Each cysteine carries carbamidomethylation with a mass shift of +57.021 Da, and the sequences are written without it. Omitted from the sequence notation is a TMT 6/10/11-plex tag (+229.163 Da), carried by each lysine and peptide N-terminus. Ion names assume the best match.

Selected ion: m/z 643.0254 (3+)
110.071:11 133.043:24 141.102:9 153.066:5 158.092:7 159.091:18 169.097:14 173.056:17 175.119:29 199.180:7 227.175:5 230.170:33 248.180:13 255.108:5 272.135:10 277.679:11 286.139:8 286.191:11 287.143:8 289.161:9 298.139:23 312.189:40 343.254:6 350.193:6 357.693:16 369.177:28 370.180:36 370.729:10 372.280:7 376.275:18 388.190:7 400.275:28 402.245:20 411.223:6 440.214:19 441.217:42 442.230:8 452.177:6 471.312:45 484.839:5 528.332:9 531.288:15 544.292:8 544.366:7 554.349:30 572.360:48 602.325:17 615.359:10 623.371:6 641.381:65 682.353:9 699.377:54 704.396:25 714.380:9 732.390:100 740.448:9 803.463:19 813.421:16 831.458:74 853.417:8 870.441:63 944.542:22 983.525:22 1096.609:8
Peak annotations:
y1 +R: 175.119
y2 +N: 289.161
y3 +I: 402.245
y4 +E: 531.288
y5 +A: 602.325
y6 +P: 699.377
y6 2+: 350.193
y7 +N: 813.421
y8 +G: 870.441
y9 +L: 983.525
y10 +L: 1096.609
b2 +GI: 400.275
b3 +A: 471.312
b4 +T: 572.360
b5 +C: 732.390
b6 +V: 831.458
b7 +L: 944.542
y1-NH3: 158.092
y2-NH3: 272.135
y6-NH3: 682.353
y8-NH3: 853.417
b4-H2O: 554.349
b5-H2O: 714.380
a2: 372.280
a4: 544.366
a5: 704.396
a6: 803.463
int PA-CO: 141.102
int PA: 169.097
int LL-CO: 199.180
int LL: 227.175
int PAE: 298.139
int PAEI: 411.223
immonium C(cam): 133.043
whole tag: 230.170
Hits:
- GIATCVLLGNPAEINR - very strong, 99%
Modifications: only the fixed ones
Molecular formula: C80[13C]4H144N23[15N]O25S
Calculated mass: 1926.0560 Da
Precursor mass error: -0.8 ppm
Bonds covered: 14 of 15
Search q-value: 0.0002
Stretches of unproven order: G1-I2

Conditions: Protease used: trypsin.